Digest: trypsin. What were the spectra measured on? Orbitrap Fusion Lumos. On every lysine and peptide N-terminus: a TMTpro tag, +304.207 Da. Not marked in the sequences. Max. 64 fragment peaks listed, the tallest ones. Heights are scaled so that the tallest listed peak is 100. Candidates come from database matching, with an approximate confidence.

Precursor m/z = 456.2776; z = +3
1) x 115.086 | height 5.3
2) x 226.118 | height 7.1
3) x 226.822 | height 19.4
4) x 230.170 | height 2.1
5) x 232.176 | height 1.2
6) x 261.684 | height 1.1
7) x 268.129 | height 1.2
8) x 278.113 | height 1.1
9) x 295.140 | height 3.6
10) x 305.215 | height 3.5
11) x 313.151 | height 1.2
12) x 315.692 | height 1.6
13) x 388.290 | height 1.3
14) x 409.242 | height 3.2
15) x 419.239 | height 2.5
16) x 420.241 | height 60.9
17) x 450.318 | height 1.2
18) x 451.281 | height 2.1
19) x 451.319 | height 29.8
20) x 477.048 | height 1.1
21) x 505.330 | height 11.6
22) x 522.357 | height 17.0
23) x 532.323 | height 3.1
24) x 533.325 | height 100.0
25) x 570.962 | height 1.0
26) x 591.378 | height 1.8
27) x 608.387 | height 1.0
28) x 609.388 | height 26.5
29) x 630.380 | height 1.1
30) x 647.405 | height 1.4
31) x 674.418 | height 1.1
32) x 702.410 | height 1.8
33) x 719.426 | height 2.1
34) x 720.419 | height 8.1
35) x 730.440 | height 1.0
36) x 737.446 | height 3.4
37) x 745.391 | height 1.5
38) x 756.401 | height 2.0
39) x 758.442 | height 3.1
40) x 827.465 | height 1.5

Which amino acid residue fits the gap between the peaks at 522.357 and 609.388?
Observed difference: 87.031. Matching residue: serine (S). Residue mass: 87.032.

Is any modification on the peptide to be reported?
No modifications to list.

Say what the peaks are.
451.319 [y1]; 522.357 [y2]; 261.684 [y2++]; 609.388 [y3]; 737.446 [y4]; 420.241 [b1]; 533.325 [b2]; 630.380 [b3]; 758.442 [b4]; 591.378 [y3-H2O]; 720.419 [y4-NH3]; 409.242 [y5-NH3++]; 827.465 [b5-H2O]; 505.330 [a2]; 730.440 [a4]; 226.118 [internal PQ]; 295.140 [internal PQS-H2O]; 313.151 [internal PQS]; 305.215 [tag ion]

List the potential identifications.
DLPQSAK (prob. 0.99)

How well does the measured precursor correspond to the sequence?
Computed m/z 456.2777, giving -0.2 ppm error.

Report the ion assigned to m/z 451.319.
The identity of the m/z 451.319 peak is y1: the last residue (K), charge 1+.